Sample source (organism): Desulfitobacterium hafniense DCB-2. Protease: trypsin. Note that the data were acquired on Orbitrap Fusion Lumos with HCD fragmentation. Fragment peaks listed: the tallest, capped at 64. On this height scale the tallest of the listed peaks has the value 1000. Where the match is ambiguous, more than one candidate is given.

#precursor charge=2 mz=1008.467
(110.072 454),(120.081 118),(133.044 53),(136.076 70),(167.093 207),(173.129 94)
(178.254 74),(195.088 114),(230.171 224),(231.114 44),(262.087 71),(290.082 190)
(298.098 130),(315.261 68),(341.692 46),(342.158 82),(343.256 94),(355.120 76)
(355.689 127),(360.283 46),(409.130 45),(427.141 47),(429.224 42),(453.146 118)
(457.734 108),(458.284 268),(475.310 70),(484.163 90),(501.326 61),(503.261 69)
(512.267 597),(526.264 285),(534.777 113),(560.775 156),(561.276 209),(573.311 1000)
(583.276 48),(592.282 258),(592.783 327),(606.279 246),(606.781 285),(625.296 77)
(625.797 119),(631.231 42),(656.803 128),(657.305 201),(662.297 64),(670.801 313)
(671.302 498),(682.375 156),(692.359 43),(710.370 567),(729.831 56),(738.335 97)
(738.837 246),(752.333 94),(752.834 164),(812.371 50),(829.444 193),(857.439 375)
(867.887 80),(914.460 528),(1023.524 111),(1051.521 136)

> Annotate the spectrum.
b1+ 343.256; b2+ 458.284; b3+ 573.311; b4+ 710.370; b5+ 857.439; b6+ 914.460; b7+ 1051.521; b7++ 526.264; b8++ 606.279; b9++ 670.801; b10++ 752.333; b4-H2O+ 692.359; a1+ 315.261; a4+ 682.375; a5+ 829.444; a7+ 1023.524; GH-CO internal 167.093; GH internal 195.088; C(cam)E-CO internal 262.087; C(cam)E internal 290.082; HC(cam) internal 298.098; HFG internal 342.158; GHC(cam) internal 355.120; HC(cam)E-H2O internal 409.130; HC(cam)E internal 427.141; C(cam)EY internal 453.146; GHC(cam)E internal 484.163; imm. H 110.072; imm. F 120.081; imm. C(cam) 133.044; imm. Y 136.076; whole tag 230.171; b8++ isotope 606.781; b9++ isotope 671.302; b10++ isotope 752.834

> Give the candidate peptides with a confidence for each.
(tmt)-IDDHFGHC(cam)EYFTVF (prob. 99%)

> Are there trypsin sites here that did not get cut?
No missed cleavages.

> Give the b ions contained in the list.
b1, b2, b3, b4, b5, b6, b7, b8, b9 and b10.